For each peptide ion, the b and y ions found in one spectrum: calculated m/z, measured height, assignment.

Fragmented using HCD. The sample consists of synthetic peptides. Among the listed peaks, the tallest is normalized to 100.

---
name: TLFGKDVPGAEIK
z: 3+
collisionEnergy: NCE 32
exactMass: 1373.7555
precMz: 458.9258
ms2:
  147.1128: 16  # y1+
  215.1390: 30  # b2+
  260.1969: 23  # y2+
  307.6790: 30  # y6++
  362.2074: 1  # b3+
  389.2395: 3  # y3+
  458.2504: 1  # b9++
  460.2766: 5  # y4+
  478.7742: 8  # y9++
  507.2849: 13  # y10++
  517.2980: 28  # y5+
  580.8192: 25  # y11++
  614.3508: 100  # y6+
  637.3611: 2  # y12++
  662.3508: 16  # b6+
  713.4192: 14  # y7+
  761.4192: 6  # b7+
  828.4462: 25  # y8+
  956.5411: 3  # y9+
  986.5306: 1  # b10+
  1013.5626: 5  # y10+

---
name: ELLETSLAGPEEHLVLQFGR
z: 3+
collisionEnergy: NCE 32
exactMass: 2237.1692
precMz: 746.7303
ms2:
  175.1190: 19  # y1+
  232.1404: 9  # y2+
  243.1339: 100  # b2+
  356.2180: 17  # b3+
  379.2088: 15  # y3+
  507.2674: 25  # y4+
  620.3515: 37  # y5+
  662.8541: 55  # y11++
  691.3647: 96  # y12++
  719.4199: 38  # y6+
  726.8834: 96  # y13++
  783.4254: 32  # y14++
  826.9414: 48  # y15++
  832.5040: 30  # y7+
  877.4652: 72  # y16++
  941.9865: 28  # y17++
  969.5629: 41  # y8+
  998.5286: 15  # y18++
  1098.6055: 16  # y9+
  1324.7008: 20  # y11+
  1381.7223: 38  # y12+
  1452.7594: 16  # y13+

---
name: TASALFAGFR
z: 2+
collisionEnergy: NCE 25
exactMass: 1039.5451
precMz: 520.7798
ms2:
  173.0921: 57  # b2+
  175.1190: 3  # y1+
  260.1241: 13  # b3+
  299.1608: 1  # y5++
  322.1874: 2  # y2+
  331.1612: 12  # b4+
  355.7029: 5  # y6++
  379.2088: 19  # y3+
  434.7374: 7  # y8++
  444.2453: 10  # b5+
  450.2459: 31  # y4+
  470.2560: 2  # y9++
  591.3137: 3  # b6+
  597.3143: 81  # y5+
  662.3508: 2  # b7+
  710.3984: 45  # y6+
  719.3723: 1  # b8+
  781.4355: 24  # y7+
  868.4676: 100  # y8+
  939.5047: 4  # y9+

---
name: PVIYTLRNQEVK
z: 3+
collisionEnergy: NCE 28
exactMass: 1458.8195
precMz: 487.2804
ms2:
  147.1128: 10  # y1+
  197.1284: 23  # b2+
  246.1812: 12  # y2+
  310.2125: 4  # b3+
  494.2827: 5  # y8++
  543.3087: 4  # b9++
  575.8144: 24  # y9++
  607.8300: 10  # b10++
  632.3564: 100  # y10++
  657.3643: 1  # b11++
  681.8906: 39  # y11++
  987.5582: 2  # y8+
  1150.6215: 1  # y9+

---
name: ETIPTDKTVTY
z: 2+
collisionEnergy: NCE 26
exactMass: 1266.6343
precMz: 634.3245
ms2:
  182.0812: 20  # y1+
  231.0975: 23  # b2+
  283.1288: 35  # y2+
  344.1816: 8  # b3+
  382.1973: 1  # y3+
  441.2344: 1  # b4+
  443.7295: 1  # b8++
  462.7373: 82  # y8++
  483.2449: 1  # y4+
  493.2637: 1  # b9++
  519.2793: 15  # y9++
  542.2820: 1  # b5+
  543.7875: 2  # b10++
  611.3399: 2  # y5+
  657.3090: 1  # b6+
  726.3668: 4  # y6+
  785.4039: 1  # b7+
  827.4146: 6  # y7+
  886.4517: 3  # b8+
  924.4673: 100  # y8+
  985.5201: 13  # b9+
  1037.5514: 4  # y9+
  1086.5677: 5  # b10+

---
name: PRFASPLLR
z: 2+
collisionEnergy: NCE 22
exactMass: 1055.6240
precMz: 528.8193
ms2:
  175.1190: 100  # y1+
  254.1611: 70  # b2+
  385.2214: 11  # b7++
  441.7634: 12  # b8++
  472.2667: 10  # b4+
  480.2929: 20  # y8++
  498.3398: 10  # y4+
  559.2987: 14  # b5+
  769.4355: 23  # b7+
  803.4774: 58  # y7+
  882.5196: 80  # b8+

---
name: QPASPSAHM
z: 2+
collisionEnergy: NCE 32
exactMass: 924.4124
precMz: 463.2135
ms2:
  150.0583: 5  # y1+
  226.1186: 2  # b2+
  271.6232: 20  # y5++
  287.1172: 64  # y2+
  315.1392: 4  # y6++
  358.1544: 17  # y3+
  388.6879: 16  # b8++
  399.1842: 2  # y8++
  445.1864: 20  # y4+
  542.2391: 100  # y5+
  629.2712: 18  # y6+
  700.3083: 25  # y7+

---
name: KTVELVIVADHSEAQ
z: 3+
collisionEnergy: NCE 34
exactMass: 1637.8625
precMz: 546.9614
ms2:
  147.0764: 82  # y1+
  218.1135: 21  # y2+
  230.1499: 7  # b2+
  329.2183: 8  # b3+
  335.7103: 2  # b6++
  434.1881: 2  # y4+
  458.2609: 13  # b4+
  571.2471: 9  # y5+
  571.3450: 60  # b5+
  603.3481: 9  # b11++
  646.8641: 14  # b12++
  670.4134: 100  # b6+
  686.2740: 8  # y6+
  746.9039: 16  # b14++
  757.3111: 36  # y7+
  783.4974: 43  # b7+
  856.3795: 28  # y8+
  882.5659: 4  # b8+
  969.4636: 8  # y9+
  1068.6299: 6  # b10+

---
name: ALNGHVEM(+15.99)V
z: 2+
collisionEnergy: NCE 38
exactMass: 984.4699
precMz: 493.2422
ms2:
  118.0863: 34  # y1+
  185.1284: 100  # b2+
  265.1216: 34  # y2+
  299.1714: 6  # b3+
  356.1928: 4  # b4+
  394.1642: 9  # y3+
  493.2518: 72  # b5+
  592.3202: 54  # b6+
  630.2916: 19  # y5+
  687.3130: 16  # y6+
  721.3628: 91  # b7+
  801.3560: 22  # y7+
  868.3982: 9  # b8+

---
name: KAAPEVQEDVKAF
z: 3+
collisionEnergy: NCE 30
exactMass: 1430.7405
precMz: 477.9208
ms2:
  166.0863: 11  # y1+
  183.1128: 2  # y3++
  184.6183: 1  # b4++
  200.1394: 3  # b2+
  232.6470: 1  # y4++
  237.1234: 5  # y2+
  249.1396: 5  # b5++
  271.1765: 15  # b3+
  290.1605: 1  # y5++
  298.6738: 5  # b6++
  354.6818: 1  # y6++
  362.7030: 2  # b7++
  365.2183: 27  # y3+
  368.2292: 8  # b4+
  418.7111: 4  # y7++
  464.2867: 15  # y4+
  468.2453: 2  # y8++
  497.2718: 100  # b5+
  534.2720: 1  # b10++
  579.3137: 18  # y5+
  581.2930: 2  # y10++
  596.3402: 44  # b6+
  633.8381: 2  # b12++
  708.3563: 25  # y6+
  724.3988: 7  # b7+
  836.4149: 6  # y7+
  853.4414: 1  # b8+
  935.4833: 1  # y8+
  968.4683: 1  # b9+
  1067.5367: 1  # b10+

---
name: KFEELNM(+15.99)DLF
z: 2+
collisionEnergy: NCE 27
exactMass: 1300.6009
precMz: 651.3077
ms2:
  166.0863: 38  # y1+
  276.1707: 4  # b2+
  279.1703: 14  # y2+
  381.1951: 2  # b6++
  394.1973: 1  # y3+
  405.2133: 12  # b3+
  454.7128: 16  # b7++
  512.2262: 26  # b8++
  534.2559: 11  # b4+
  541.2327: 2  # y4+
  568.7682: 2  # b9++
  647.3399: 23  # b5+
  655.2756: 5  # y5+
  761.3828: 13  # b6+
  768.3597: 1  # y6+
  897.4022: 1  # y7+
  908.4182: 8  # b7+
  1023.4452: 100  # b8+
  1136.5293: 29  # b9+

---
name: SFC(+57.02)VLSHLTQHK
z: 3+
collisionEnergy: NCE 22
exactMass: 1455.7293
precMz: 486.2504
ms2:
  147.1128: 1  # y1+
  235.1077: 11  # b2+
  382.2141: 1  # y6++
  395.1384: 3  # b3+
  425.7301: 3  # y7++
  482.2722: 7  # y8++
  494.2068: 1  # b4+
  513.2780: 1  # y4+
  531.8063: 18  # y9++
  611.8217: 100  # y10++
  626.3621: 1  # y5+
  685.3559: 4  # y11++
  763.4210: 1  # y6+
  850.4530: 1  # y7+
  963.5370: 1  # y8+
  1173.5721: 1  # b10+

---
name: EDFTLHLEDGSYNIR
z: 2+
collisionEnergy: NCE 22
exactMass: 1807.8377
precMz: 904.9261
ms2:
  175.1190: 12  # y1+
  493.1929: 12  # b4+
  602.2913: 56  # y10++
  606.2770: 14  # b5+
  658.8333: 13  # y11++
  709.3572: 86  # y12++
  709.3628: 86  # y6+
  743.3359: 42  # b6+
  782.8914: 100  # y13++
  824.3897: 23  # y7+
  840.4048: 17  # y14++
  856.4199: 36  # b7+
  953.4323: 63  # y8+
  985.4625: 17  # b8+
  1066.5164: 68  # y9+
  1100.4895: 44  # b9+
  1203.5753: 72  # y10+
  1316.6593: 13  # y11+
  1634.7333: 8  # b14+

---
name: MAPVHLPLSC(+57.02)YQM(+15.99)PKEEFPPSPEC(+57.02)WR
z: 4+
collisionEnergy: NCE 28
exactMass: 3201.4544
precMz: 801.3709
ms2:
  175.1190: 8  # y1+
  203.0849: 6  # b2+
  374.1658: 28  # y5++
  466.2082: 11  # y7++
  514.7346: 100  # y8++
  521.2289: 6  # y3+
  536.2650: 6  # b5+
  649.3490: 25  # b6+
  747.3243: 41  # y5+
  772.8566: 5  # b13++
  781.3588: 5  # y12++
  790.3757: 8  # b20+++
  834.3563: 19  # y6+
  885.4304: 4  # b15++
  931.4091: 57  # y7+
  1014.4730: 22  # b17++
  1088.0072: 26  # b18++
  1544.7058: 7  # b13+